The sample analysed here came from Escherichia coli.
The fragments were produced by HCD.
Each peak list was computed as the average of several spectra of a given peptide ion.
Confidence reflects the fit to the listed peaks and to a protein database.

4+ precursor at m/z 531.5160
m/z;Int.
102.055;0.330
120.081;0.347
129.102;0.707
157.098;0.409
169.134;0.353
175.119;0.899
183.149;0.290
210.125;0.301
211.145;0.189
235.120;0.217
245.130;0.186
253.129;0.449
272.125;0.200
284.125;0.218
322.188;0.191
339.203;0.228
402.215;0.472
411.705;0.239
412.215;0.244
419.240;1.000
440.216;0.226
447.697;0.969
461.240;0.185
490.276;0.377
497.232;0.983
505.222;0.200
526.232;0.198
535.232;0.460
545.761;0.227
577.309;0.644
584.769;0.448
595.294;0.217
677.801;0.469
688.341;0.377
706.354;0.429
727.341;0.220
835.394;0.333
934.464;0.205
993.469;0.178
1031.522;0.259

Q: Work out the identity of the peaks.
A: [(175.119, "y1+"), (322.188, "y2+"), (419.240, "y3+"), (210.125, "y3++"), (490.276, "y4+"), (577.309, "y5+"), (706.354, "y6+"), (835.394, "y7+"), (934.464, "y8+"), (1031.522, "y9+"), (677.801, "y12++"), (727.341, "y13++"), (157.098, "b2+"), (993.469, "b10+"), (402.215, "y3-NH3+"), (688.341, "y6-H2O+"), (440.216, "b5-H2O+"), (129.102, "a2+"), (245.130, "internal PF"), (272.125, "internal GVD"), (102.055, "imm(E)"), (120.081, "imm(F)")]

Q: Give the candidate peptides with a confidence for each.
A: VGVDSVLVADVPVEESAPFR + a potassium ion in place of a proton (+37.956 Da) (site open)
Estimated probability: 0.99